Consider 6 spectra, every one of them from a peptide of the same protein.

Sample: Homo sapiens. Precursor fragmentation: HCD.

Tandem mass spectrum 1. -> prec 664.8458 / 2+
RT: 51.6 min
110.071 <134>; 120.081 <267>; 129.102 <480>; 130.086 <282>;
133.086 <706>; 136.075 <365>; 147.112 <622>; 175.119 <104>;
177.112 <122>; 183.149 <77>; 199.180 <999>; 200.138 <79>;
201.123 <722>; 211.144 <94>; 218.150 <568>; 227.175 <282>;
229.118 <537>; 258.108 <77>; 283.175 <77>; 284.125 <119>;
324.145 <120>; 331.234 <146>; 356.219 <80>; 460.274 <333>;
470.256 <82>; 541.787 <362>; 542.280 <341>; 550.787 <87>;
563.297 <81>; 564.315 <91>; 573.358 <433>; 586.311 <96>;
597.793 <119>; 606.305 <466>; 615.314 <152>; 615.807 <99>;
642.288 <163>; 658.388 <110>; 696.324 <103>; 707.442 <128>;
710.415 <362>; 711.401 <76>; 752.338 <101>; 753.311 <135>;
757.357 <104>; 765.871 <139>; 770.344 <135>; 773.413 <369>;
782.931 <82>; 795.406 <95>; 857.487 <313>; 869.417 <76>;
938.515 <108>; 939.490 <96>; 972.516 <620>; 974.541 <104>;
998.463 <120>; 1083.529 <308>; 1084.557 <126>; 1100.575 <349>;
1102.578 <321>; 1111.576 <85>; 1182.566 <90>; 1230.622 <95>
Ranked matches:
1. VEQDFHLEIAK, 0.99
Labelled peaks:
y(1)	147.112
y(2)	218.150
y(3)	331.234
y(4)	460.274
y(5)	573.358
y(6)	710.415
y(7)	857.487
y(8)	972.516
y(9)	1100.575
y(9)(2+)	550.787
y(10)(2+)	615.314
b(2)	229.118
b(7)	869.417
b(8)	998.463
b(10)	1182.566
y(1)-H2O	129.102
y(1)-NH3	130.086
y(2)-H2O	200.138
y(9)-NH3	1083.529
y(9)-H2O(2+)	541.787
y(9)-NH3(2+)	542.280
y(10)-H2O(2+)	606.305
a(2)	201.123
int(EQ)	258.108
int(LEI)	356.219
imm(H)	110.071
imm(F)	120.081

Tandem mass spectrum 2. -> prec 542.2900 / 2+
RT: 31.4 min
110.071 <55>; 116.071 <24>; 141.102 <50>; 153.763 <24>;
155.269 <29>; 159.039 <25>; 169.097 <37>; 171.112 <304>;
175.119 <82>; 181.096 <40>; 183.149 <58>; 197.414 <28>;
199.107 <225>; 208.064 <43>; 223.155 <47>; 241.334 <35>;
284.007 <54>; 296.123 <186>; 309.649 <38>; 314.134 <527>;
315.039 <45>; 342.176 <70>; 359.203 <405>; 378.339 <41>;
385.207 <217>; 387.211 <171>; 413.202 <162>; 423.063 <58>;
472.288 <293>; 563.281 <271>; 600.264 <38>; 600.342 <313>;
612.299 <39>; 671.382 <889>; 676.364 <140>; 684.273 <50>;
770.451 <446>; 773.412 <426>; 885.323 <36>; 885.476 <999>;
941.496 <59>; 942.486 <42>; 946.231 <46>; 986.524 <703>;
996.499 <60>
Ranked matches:
1. PTDVAQLPSR, 0.90
Labelled peaks:
y(1)	175.119
y(3)	359.203
y(4)	472.288
y(5)	600.342
y(6)	671.382
y(7)	770.451
y(8)	885.476
y(9)	986.524
b(2)	199.107
b(3)	314.134
b(4)	413.202
b(6)	612.299
y(3)-NH3	342.176
b(2)-H2O	181.096
b(3)-H2O	296.123
a(2)	171.112
a(4)	385.207

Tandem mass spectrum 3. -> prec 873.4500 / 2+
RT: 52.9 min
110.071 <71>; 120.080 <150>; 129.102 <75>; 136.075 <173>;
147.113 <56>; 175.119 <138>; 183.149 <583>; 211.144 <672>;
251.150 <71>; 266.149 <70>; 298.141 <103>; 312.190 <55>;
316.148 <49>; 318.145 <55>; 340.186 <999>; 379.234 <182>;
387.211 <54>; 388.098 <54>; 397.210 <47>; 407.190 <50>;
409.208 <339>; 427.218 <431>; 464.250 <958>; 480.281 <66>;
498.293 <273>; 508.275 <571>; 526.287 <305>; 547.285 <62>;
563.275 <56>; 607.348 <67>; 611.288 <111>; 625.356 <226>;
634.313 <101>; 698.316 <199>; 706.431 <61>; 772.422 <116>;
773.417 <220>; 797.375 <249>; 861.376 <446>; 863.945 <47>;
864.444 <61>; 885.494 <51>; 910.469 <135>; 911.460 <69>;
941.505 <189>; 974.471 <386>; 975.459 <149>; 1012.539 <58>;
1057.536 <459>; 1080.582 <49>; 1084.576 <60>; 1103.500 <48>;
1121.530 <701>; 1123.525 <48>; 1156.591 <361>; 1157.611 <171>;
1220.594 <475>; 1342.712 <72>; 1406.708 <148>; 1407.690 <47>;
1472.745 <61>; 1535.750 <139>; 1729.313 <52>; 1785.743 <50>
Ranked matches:
1. PLESVVFIYSM[Oxidation]PGYK, 0.90
Labelled peaks:
y(1)	147.113
y(4)	464.250
y(5)	611.288
y(6)	698.316
y(7)	861.376
y(8)	974.471
y(9)	1121.530
y(10)	1220.594
y(12)	1406.708
y(13)	1535.750
b(2)	211.144
b(3)	340.186
b(4)	427.218
b(5)	526.287
b(6)	625.356
b(7)	772.422
y(1)-H2O	129.102
y(5)-CH4SO	547.285
y(8)-CH4SO	910.469
y(9)-CH4SO	1057.536
y(12)-CH4SO	1342.712
b(4)-H2O	409.208
b(5)-H2O	508.275
b(6)-H2O	607.348
a(2)	183.149
a(3)	312.190
a(5)	498.293
precursor-H2O(2+)	864.444
int(ESV-H2O)	298.141
int(ESV)	316.148
int(PGY)	318.145
imm(F)	120.080
imm(Y)	136.075

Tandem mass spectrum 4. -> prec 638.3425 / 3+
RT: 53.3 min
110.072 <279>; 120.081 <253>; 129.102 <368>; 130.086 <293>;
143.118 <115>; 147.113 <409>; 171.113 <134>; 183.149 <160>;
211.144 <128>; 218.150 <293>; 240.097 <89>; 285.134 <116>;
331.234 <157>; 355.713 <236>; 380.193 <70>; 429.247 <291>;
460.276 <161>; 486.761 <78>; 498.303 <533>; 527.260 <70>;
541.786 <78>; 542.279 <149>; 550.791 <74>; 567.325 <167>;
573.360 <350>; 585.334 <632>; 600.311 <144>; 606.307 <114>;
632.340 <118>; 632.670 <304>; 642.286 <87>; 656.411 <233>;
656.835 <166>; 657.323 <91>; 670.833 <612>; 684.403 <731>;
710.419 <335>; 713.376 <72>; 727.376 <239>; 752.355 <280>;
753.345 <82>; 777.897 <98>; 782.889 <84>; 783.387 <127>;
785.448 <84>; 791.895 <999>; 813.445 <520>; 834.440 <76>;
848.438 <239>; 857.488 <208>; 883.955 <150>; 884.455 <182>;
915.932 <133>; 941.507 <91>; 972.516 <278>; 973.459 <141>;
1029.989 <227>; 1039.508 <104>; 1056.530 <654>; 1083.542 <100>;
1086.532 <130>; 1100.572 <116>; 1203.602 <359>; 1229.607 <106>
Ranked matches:
1. RLLDSVEQDFHLEIAK, 0.99
Labelled peaks:
y(1)	147.113
y(2)	218.150
y(3)	331.234
y(4)	460.276
y(5)	573.360
y(6)	710.419
y(6)(2+)	355.713
y(7)	857.488
y(7)(2+)	429.247
y(8)	972.516
y(8)(2+)	486.761
y(9)	1100.572
y(9)(2+)	550.791
y(10)	1229.607
b(4)	498.303
b(5)	585.334
b(6)	684.403
b(7)	813.445
b(8)	941.507
b(9)	1056.530
b(10)	1203.602
b(11)(2+)	670.833
b(12)(2+)	727.376
b(13)(2+)	791.895
b(14)(2+)	848.438
b(15)(2+)	883.955
y(1)-H2O	129.102
y(1)-NH3	130.086
y(9)-NH3	1083.542
y(9)-H2O(2+)	541.786
y(9)-NH3(2+)	542.279
y(10)-H2O(2+)	606.307
b(5)-H2O	567.325
b(9)-NH3	1039.508
b(13)-H2O(2+)	782.889
b(13)-NH3(2+)	783.387
a(6)	656.411
a(7)	785.448
precursor-H2O(3+)	632.340
precursor-NH3(3+)	632.670
int(FH)	285.134
int(HLE)	380.193
int(FHLE)	527.260
imm(H)	110.072
imm(F)	120.081
b(15)(2+)+i	884.455

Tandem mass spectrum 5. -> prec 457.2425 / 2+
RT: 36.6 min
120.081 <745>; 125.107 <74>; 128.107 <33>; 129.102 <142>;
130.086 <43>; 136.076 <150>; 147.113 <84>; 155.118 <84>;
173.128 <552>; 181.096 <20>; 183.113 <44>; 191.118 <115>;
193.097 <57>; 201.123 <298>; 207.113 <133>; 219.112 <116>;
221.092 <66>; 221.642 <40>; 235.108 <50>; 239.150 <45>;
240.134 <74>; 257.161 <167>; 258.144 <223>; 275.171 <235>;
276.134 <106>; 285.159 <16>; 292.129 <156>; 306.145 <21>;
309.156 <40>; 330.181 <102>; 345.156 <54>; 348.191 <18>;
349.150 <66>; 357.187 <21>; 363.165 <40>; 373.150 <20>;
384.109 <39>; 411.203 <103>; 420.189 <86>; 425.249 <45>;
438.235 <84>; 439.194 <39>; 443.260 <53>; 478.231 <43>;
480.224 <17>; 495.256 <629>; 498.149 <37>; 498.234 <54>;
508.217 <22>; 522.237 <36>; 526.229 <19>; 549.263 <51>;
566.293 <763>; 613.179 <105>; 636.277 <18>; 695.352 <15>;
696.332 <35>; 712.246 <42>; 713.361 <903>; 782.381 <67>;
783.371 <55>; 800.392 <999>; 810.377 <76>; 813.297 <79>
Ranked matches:
1. LSFAGYQK, 0.99
Labelled peaks:
y(1)	147.113
y(2)	275.171
y(3)	438.235
y(4)	495.256
y(5)	566.293
y(6)	713.361
y(6)(2+)	357.187
y(7)	800.392
b(2)	201.123
b(3)	348.191
y(1)-H2O	129.102
y(1)-NH3	130.086
y(2)-H2O	257.161
y(2)-NH3	258.144
y(4)-NH3	478.231
y(5)-NH3	549.263
y(6)-NH3	696.332
y(7)-H2O	782.381
y(7)-NH3	783.371
b(2)-H2O	183.113
b(3)-H2O	330.181
a(2)	173.128
int(FA-CO)	191.118
int(GY-CO)	193.097
int(SF-CO)	207.113
int(FA)	219.112
int(GY)	221.092
int(SF)	235.108
int(FAG)	276.134
int(YQ)	292.129
int(SFA)	306.145
int(GYQ)	349.150
int(SFAG)	363.165
int(AGYQ)	420.189
int(FAGY)	439.194
imm(F)	120.081
imm(Y)	136.076

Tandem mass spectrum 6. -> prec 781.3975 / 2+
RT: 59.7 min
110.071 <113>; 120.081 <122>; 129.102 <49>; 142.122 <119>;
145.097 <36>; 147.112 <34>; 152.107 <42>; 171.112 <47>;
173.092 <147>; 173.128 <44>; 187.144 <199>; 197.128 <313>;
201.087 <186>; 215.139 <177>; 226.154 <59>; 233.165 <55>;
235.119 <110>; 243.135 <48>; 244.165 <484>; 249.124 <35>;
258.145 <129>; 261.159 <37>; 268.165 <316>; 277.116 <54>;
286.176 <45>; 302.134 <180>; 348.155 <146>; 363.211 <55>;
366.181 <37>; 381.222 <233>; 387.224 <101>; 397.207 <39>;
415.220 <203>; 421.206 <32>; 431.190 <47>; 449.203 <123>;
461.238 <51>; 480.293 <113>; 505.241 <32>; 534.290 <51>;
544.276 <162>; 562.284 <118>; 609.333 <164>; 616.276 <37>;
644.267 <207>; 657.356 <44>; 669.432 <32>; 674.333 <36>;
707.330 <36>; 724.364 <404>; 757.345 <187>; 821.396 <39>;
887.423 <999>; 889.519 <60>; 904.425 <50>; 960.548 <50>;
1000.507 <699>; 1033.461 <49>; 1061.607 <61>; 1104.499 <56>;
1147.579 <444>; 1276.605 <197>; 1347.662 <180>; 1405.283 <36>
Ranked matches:
1. LTAEFLYDEVHPK, 0.99
Labelled peaks:
y(1)	147.112
y(2)	244.165
y(3)	381.222
y(4)	480.293
y(5)	609.333
y(6)	724.364
y(7)	887.423
y(8)	1000.507
y(9)	1147.579
y(10)	1276.605
y(11)	1347.662
y(11)(2+)	674.333
b(2)	215.139
b(3)	286.176
b(4)	415.220
b(5)	562.284
y(1)-H2O	129.102
y(2)-H2O	226.154
y(3)-H2O	363.211
y(6)-NH3	707.330
b(2)-H2O	197.128
b(3)-H2O	268.165
b(4)-H2O	397.207
b(5)-H2O	544.276
b(6)-H2O	657.356
a(2)	187.144
a(4)	387.224
a(5)	534.290
int(TA-CO)	145.097
int(TA)	173.092
int(AE)	201.087
int(FL-CO)	233.165
int(HP)	235.119
int(EF-CO)	249.124
int(FL)	261.159
int(EF)	277.116
int(TAE)	302.134
int(AEF)	348.155
int(TAEF)	449.203
int(AEFL)	461.238
imm(H)	110.071
imm(F)	120.081

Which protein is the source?
Twinfilin-2 (TWF2, Q6IBS0).

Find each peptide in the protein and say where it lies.
LSFAGYQK (129-136), PTDVAQLPSR (219-228), PLESVVFIYSMPGYK (249-263), RLLDSVEQDFHLEIAK (278-293), VEQDFHLEIAK (283-293), LTAEFLYDEVHPK (303-315).

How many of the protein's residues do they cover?
62 of 349 residues, which is 18%.